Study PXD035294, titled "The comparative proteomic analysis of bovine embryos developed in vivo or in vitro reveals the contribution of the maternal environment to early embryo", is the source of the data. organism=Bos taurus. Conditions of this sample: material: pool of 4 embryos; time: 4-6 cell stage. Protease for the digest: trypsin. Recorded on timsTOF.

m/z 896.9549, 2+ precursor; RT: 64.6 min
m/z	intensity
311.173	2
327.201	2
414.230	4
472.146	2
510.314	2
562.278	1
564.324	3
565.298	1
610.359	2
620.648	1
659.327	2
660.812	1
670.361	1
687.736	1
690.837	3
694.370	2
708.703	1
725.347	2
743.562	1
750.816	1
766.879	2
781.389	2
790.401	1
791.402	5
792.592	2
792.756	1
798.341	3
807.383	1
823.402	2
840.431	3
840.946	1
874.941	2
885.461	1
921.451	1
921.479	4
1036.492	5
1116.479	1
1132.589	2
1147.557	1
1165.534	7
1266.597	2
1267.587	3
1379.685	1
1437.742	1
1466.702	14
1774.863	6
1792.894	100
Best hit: NVISLTEDVEEFRNK, 99%
PTMs: none | Precursor mass error: -2.8 ppm | Matched intensity: 72% | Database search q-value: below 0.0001 | Species: Bos taurus | Measured neutral mass: 1791.895 Da | Order taken from the database: N1-V2, V9-E11, F12-R13, N14-K15
Ions assigned: 327.201 (b(3)), 414.230 (b(4)), 564.324 (y(4)), 610.359 (b(6)-H2O), 725.347 (y(12)-NH3^2+), 766.879 (b(13)^2+), 781.389 (y(13)-H2O^2+), 790.401 (y(13)^2+), 921.479 (y(7)), 1036.492 (y(8)), 1147.557 (y(9)-H2O), 1165.534 (y(9)), 1266.597 (y(10)), 1379.685 (y(11)), 1466.702 (y(12)), 1792.894 (precursor)